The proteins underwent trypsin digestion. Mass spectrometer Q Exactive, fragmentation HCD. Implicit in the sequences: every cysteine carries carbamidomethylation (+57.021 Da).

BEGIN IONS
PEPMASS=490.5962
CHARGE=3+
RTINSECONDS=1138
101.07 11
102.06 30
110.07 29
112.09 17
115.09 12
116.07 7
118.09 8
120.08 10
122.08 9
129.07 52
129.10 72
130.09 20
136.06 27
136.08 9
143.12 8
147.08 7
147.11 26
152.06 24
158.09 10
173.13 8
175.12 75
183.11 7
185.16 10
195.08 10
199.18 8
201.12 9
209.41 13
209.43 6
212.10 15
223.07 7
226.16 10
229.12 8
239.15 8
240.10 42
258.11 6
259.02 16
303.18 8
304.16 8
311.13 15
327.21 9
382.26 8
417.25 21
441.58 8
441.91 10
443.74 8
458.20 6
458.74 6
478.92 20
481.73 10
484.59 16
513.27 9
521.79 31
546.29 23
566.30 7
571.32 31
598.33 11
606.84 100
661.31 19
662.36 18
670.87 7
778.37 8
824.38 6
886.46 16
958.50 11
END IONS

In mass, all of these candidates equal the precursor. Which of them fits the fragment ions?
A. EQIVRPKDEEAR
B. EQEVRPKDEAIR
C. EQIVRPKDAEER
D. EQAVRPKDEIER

D
Matching b and y ions: 4 for A, 4 for B, 5 for C and 12 for D.

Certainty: confident
What each peak is: [(101.07, "imm. Q"), (102.06, "a1+"), (112.09, "imm. R-NH3"), (158.09, "y1-NH3+"), (175.12, "y1+"), (226.16, "PK internal"), (240.10, "b2-H2O+"), (258.11, "b2+"), (304.16, "y2+"), (311.13, "b3-H2O+"), (327.21, "AVR internal"), (382.26, "RPK internal"), (417.25, "y3+"), (443.74, "y7++"), (484.59, "prec-H2O+++"), (513.27, "y8-NH3++"), (521.79, "y8++"), (546.29, "y4+"), (566.30, "b5-H2O+"), (571.32, "y9++"), (598.33, "y10-NH3++"), (606.84, "y10++"), (661.31, "y5+"), (662.36, "y11-NH3++"), (670.87, "y11++"), (886.46, "y7+")]